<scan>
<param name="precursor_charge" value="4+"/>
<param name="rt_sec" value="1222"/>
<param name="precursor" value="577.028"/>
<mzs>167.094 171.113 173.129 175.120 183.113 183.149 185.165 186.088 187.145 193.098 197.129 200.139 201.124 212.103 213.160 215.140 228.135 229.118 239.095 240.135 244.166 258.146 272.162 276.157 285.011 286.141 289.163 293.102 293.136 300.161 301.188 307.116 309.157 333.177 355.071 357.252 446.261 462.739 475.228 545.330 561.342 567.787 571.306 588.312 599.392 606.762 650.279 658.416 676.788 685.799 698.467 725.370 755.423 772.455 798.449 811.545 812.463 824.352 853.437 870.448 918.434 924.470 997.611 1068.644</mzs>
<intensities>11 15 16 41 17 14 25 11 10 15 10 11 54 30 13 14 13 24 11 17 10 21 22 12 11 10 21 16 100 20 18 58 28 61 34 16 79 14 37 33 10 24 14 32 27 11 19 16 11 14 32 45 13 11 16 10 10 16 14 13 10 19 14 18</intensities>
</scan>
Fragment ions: 276.16 (y2), 333.18 (y3), 167.09 (y3^2), 446.26 (y4), 545.33 (y5), 658.42 (y6), 772.46 (y7), 171.11 (b1), 300.16 (b2), 606.76 (b10^2), 650.28 (b11^2), 685.80 (b12^2), 824.35 (b14^2), 258.15 (y2-18), 755.42 (y7-17), 676.79 (b12-18^2), 272.16 (a2)
Proposed peptide: (+57.02)-IEGHC(+57.02)DERGTSAYNLVLGEK
Conf.: toss-up
Other contenders: IEGH(+57.02)C(+57.02)DERGTSAYNLVLGEK - long shot; IE(+57.02)GHC(+57.02)DERGTSAYNLVLGEK - long shot; IEGHC(+57.02)D(+57.02)ERGTSAYNLVLGEK - long shot
Positional isomers that this scan does not fully resolve.
Precursor neutral mass: 2304.083 Da

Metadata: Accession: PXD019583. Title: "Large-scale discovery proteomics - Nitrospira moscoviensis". Taxonomy: Nitrospira moscoviensis. Digestion was done with trypsin. Spectra were acquired on Q Exactive.